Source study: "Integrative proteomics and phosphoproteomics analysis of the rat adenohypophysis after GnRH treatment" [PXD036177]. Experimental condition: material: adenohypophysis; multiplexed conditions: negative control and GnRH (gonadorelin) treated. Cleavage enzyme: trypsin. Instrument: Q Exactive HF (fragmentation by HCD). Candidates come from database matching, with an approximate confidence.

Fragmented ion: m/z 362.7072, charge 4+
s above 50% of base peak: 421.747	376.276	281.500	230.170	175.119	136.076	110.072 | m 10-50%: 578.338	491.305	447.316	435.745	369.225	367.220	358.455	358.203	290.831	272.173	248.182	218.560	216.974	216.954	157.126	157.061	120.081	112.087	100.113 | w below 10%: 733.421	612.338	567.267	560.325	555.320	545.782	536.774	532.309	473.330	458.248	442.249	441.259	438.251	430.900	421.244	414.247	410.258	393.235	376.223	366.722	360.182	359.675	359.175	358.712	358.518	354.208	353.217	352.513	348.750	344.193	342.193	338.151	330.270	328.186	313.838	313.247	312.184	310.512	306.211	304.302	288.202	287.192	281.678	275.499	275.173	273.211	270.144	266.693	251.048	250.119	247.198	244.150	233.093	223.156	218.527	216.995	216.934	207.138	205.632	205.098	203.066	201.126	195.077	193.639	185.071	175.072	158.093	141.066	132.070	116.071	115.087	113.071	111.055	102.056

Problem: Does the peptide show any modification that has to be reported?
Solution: Yes, as follows: a TMT 6/10/11-plex tag on the N-terminus and a TMT 6/10/11-plex tag on K8.

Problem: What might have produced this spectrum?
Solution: (tmt)-YRPSHSDK(tmt) - 99%

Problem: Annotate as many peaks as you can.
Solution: [(376.276, "y1"), (491.305, "y2"), (578.338, "y3"), (358.203, "y4^2"), (393.235, "b1"), (275.173, "b2^2"), (733.421, "b4"), (367.220, "b4^2"), (435.745, "b5^2"), (290.831, "b5^3"), (536.774, "b7^2"), (560.325, "y3-H2O"), (532.309, "b2-NH3"), (358.455, "precursor-NH3^4"), (110.072, "H immonium"), (112.087, "R-NH3 immonium"), (136.076, "Y immonium"), (230.170, "whole tag")]